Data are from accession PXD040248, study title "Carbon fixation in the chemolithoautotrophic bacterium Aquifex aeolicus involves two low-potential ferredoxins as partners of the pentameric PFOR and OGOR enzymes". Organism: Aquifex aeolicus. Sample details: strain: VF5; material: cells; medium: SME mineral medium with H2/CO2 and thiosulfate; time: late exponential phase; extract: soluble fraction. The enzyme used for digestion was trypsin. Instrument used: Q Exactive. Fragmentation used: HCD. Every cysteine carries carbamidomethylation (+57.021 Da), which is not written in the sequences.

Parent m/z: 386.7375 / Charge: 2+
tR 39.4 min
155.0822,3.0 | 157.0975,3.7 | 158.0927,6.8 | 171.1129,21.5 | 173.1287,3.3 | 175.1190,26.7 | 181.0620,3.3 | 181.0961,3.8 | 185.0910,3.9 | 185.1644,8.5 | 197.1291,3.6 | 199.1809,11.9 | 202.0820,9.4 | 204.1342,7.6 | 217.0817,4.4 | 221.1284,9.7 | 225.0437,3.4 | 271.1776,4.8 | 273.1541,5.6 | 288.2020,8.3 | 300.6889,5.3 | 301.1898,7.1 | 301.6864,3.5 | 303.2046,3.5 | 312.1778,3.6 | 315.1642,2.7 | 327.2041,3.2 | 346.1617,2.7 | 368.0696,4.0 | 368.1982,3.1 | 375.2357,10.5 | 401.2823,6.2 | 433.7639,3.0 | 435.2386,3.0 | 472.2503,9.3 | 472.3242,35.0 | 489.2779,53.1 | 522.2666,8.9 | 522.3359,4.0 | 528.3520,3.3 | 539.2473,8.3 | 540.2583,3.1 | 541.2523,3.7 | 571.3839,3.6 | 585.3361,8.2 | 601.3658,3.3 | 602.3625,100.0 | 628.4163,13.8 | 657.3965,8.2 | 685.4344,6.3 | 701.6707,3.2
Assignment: AVINSLR (0.99)
Formula: C33H61N11O10 | Calculated monoisotopic mass: 771.4603 Da | Precursor mass error: +0.2 ppm | Bonds covered: 5 of 6 | Source protein: UDP-N-acetylmuramate--L-alanine ligase (murC, O67373) | Location: 338-344 | Precursor neutral mass: 771.460 Da
Fragment matches: y1 = 175.1190, y2 = 288.2020, y3 = 375.2357, y4 = 489.2779, y5 = 602.3625, y5++ = 301.6864, b2 = 171.1129, y1-NH3 = 158.0927, y2-NH3 = 271.1776, y4-NH3 = 472.2503, y5-NH3 = 585.3361, NS internal = 202.0820, INS internal = 315.1642, VIN internal = 327.2041